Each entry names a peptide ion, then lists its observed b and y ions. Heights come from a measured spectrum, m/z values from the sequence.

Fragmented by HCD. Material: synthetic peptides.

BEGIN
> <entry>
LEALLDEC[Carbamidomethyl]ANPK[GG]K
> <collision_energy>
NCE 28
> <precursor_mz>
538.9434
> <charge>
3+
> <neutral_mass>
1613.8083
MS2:
147.113/24 "y_1+"
243.134/72 "b_2+"
243.655/7 "y_3++"
314.171/42 "b_3+"
389.251/10 "y_2+"
416.211/8 "y_6++"
427.255/17 "b_4+"
480.732/4 "y_7++"
486.303/100 "y_3+"
538.245/7 "y_8++"
540.339/14 "b_5+"
594.788/33 "y_9++"
600.346/34 "y_4+"
651.330/16 "y_10++"
655.366/10 "b_6+"
671.383/34 "y_5+"
686.848/39 "y_11++"
751.369/19 "y_12++"
784.409/9 "b_7+"
831.414/30 "y_6+"
944.439/4 "b_8+"
960.457/17 "y_7+"
1075.484/35 "y_8+"
1188.568/17 "y_9+"
END

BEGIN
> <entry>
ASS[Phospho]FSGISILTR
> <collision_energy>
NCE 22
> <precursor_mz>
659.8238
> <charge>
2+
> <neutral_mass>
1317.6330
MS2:
159.076/9 "b_2+"
175.119/9 "y_1+"
276.167/23 "y_2+"
326.075/14 "b_3+"
389.251/43 "y_3+"
473.143/1 "b_4+"
502.335/16 "y_4+"
560.175/13 "b_5+"
580.789/8 "y_10++"
589.367/100 "y_5+"
617.197/4 "b_6+"
624.305/9 "y_11++"
702.451/16 "y_6+"
730.281/10 "b_7+"
759.472/69 "y_7+"
817.313/3 "b_8+"
846.504/74 "y_8+"
930.397/3 "b_9+"
993.573/18 "y_9+"
1043.481/4 "b_10+"
1144.529/2 "b_11+"
1160.571/7 "y_10+"
END

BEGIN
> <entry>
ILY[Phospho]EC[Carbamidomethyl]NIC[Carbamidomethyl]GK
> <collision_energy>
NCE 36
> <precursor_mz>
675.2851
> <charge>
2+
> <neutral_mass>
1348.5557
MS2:
147.113/55 "y_1+"
204.134/42 "y_2+"
227.175/48 "b_2+"
364.165/100 "y_3+"
470.205/16 "b_3+"
477.249/13 "y_4+"
591.292/12 "y_5+"
599.248/10 "b_4+"
751.323/19 "y_6+"
880.365/18 "y_7+"
1123.395/77 "y_8+"
END

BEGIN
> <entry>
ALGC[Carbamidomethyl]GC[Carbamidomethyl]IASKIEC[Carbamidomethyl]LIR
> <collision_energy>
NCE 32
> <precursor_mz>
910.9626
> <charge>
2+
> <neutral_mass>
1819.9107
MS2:
175.119/27 "y_1+"
185.128/16 "b_2+"
242.150/8 "b_3+"
288.203/7 "y_2+"
401.287/6 "y_3+"
402.181/12 "b_4+"
459.202/6 "b_5+"
509.789/1 "y_8++"
545.308/3 "y_9++"
561.318/23 "y_4+"
601.850/3 "y_10++"
619.233/16 "b_6+"
681.865/8 "y_11++"
690.360/32 "y_5+"
710.376/20 "y_12++"
732.317/8 "b_7+"
790.391/21 "y_13++"
803.444/37 "y_6+"
818.902/68 "y_14++"
875.444/15 "y_15++"
890.386/2 "b_9+"
931.539/28 "y_7+"
1018.571/67 "y_8+"
1089.609/100 "y_9+"
1131.565/5 "b_11+"
1202.693/34 "y_10+"
1260.608/3 "b_12+"
1362.723/13 "y_11+"
1419.745/28 "y_12+"
1579.775/4 "y_13+"
1636.797/10 "y_14+"
1646.806/1 "b_15+"
END

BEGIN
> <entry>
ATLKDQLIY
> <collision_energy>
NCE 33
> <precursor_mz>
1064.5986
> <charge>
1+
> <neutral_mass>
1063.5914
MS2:
173.092/16 "b_2+"
182.081/3 "y_1+"
286.176/7 "b_3+"
414.271/21 "b_4+"
529.298/100 "b_5+"
657.357/82 "b_6+"
770.441/74 "b_7+"
779.430/15 "y_6+"
883.525/28 "b_8+"
892.514/5 "y_7+"
END

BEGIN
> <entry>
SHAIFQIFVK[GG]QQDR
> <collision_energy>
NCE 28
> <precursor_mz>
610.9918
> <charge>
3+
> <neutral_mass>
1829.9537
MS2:
175.119/28 "y_1+"
225.098/41 "b_2+"
290.146/11 "y_2+"
296.135/25 "b_3+"
342.677/15 "b_6++"
394.704/18 "y_5++"
399.219/17 "b_7++"
409.219/36 "b_4+"
418.204/20 "y_3+"
444.238/35 "y_6++"
517.773/29 "y_7++"
546.263/61 "y_4+"
556.288/16 "b_5+"
574.315/20 "y_8++"
638.344/10 "y_9++"
684.346/82 "b_6+"
711.878/9 "y_10++"
788.401/100 "y_5+"
797.430/63 "b_7+"
803.939/11 "y_12++"
887.469/75 "y_6+"
944.499/37 "b_8+"
1034.538/61 "y_7+"
1043.567/16 "b_9+"
1147.622/15 "y_8+"
END

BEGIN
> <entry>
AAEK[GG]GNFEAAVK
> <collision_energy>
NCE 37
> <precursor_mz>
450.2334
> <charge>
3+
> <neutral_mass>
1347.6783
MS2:
143.081/63 "b_2+"
147.113/100 "y_1+"
246.181/66 "y_2+"
272.124/35 "b_3+"
317.218/49 "y_3+"
332.687/1 "y_6++"
388.255/95 "y_4+"
481.222/2 "b_8++"
514.262/7 "b_4+"
517.298/56 "y_5+"
571.283/8 "b_5+"
664.366/29 "y_6+"
685.326/5 "b_6+"
778.409/7 "y_7+"
832.395/5 "b_7+"
835.431/39 "y_8+"
END

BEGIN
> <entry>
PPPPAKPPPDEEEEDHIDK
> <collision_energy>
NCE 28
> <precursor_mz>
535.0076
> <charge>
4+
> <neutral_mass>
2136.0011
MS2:
147.113/14 "y_1+"
195.113/21 "b_2+"
256.645/9 "y_4++"
262.140/12 "y_2+"
294.679/14 "b_6++"
314.158/12 "y_5++"
343.205/27 "b_7++"
375.224/8 "y_3+"
378.680/2 "y_6++"
391.732/12 "b_8++"
443.201/4 "y_7++"
460.255/20 "b_5+"
484.876/12 "y_12+++"
497.771/6 "b_10++"
507.722/2 "y_8++"
512.283/13 "y_4+"
517.227/88 "y_13+++"
562.293/9 "b_11++"
572.244/2 "y_9++"
588.269/3 "b_16+++"
588.350/32 "b_6+"
615.955/24 "y_16+++"
626.814/10 "b_12++"
627.310/12 "y_5+"
648.306/100 "y_17+++"
664.306/14 "b_18+++"
678.284/31 "y_11++"
680.657/41 "y_18+++"
691.335/7 "b_13++"
726.810/53 "y_12++"
755.857/2 "b_14++"
756.352/11 "y_6+"
775.336/42 "y_13++"
813.370/6 "b_15++"
885.395/5 "y_7+"
923.429/13 "y_16++"
971.955/4 "y_17++"
1014.437/2 "y_8+"
END

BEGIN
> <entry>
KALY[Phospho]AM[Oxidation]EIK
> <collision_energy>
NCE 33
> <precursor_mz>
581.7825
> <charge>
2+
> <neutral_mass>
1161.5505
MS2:
147.113/76 "y_1+"
200.139/27 "b_2+"
260.197/69 "y_2+"
304.160/7 "y_5++"
313.223/16 "b_3+"
387.666/11 "b_6++"
389.239/11 "y_3+"
452.188/13 "b_7++"
482.216/13 "y_7++"
517.735/7 "y_8++"
536.275/13 "y_4+"
556.253/11 "b_4+"
607.312/20 "y_5+"
627.290/13 "b_5+"
774.326/20 "b_6+"
850.342/40 "y_6+"
903.368/58 "b_7+"
963.426/80 "y_7+"
1016.452/27 "b_8+"
1034.463/100 "y_8+"
END

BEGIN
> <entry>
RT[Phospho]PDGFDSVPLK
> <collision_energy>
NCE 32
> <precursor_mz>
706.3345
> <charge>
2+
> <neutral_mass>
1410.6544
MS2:
147.113/24 "y_1+"
260.197/10 "y_2+"
338.122/46 "b_2+"
357.250/100 "y_3+"
456.318/3 "y_4+"
478.679/4 "b_8++"
543.350/10 "y_5+"
550.202/10 "b_4+"
754.292/2 "b_6+"
862.467/8 "y_8+"
869.319/14 "b_7+"
956.351/9 "b_8+"
1055.419/14 "b_9+"
1074.547/24 "y_10+"
1265.556/3 "b_11+"
END